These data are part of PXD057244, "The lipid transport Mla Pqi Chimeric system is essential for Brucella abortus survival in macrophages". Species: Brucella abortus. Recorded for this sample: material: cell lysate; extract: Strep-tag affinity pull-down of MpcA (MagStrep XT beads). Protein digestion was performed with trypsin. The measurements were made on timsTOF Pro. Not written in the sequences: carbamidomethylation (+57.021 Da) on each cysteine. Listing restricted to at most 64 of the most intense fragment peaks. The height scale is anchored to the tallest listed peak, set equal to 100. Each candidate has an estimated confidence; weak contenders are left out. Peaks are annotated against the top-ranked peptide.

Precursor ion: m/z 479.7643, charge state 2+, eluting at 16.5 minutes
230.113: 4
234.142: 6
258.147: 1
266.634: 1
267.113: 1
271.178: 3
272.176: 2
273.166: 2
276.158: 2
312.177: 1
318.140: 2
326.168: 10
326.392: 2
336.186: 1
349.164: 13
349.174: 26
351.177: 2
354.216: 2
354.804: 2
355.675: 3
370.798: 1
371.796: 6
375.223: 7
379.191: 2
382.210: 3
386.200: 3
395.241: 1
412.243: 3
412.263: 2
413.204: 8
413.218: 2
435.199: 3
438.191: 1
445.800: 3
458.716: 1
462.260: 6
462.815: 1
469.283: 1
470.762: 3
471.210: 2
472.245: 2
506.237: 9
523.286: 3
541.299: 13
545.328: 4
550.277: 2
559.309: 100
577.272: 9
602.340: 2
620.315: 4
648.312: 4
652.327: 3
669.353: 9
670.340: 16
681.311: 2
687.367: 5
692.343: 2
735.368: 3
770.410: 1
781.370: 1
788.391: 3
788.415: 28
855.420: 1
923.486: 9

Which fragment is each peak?
| m/z | ion |
|---|---|
| 559.309 | y5+ |
| 788.415 | y7+ |
| 349.174 | y3+ |
| 670.340 | y6-NH3+ |
| 541.299 | y5-H2O+ |
| 669.353 | y6-H2O+ |
| 413.204 | int. PIDS |
| 462.260 | y4+ |
| 234.142 | y2+ |
| 687.367 | y6+ |
| 230.113 | int. TQ |
| 382.210 | b4-H2O+ |
| 386.200 | y7-NH3++ |
| 470.762 | precursor-H2O++ |
| 770.410 | y7-H2O+ |

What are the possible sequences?
* GLTQPIDSK 0.99
Apparently also in the isolation window: RYDAAADEAVVEK/3 at m/z 479.57, with y3+ 375.223, b3+ 435.199, b4+ 506.237, y5+ 545.328, b5+ 577.272, b6+ 648.312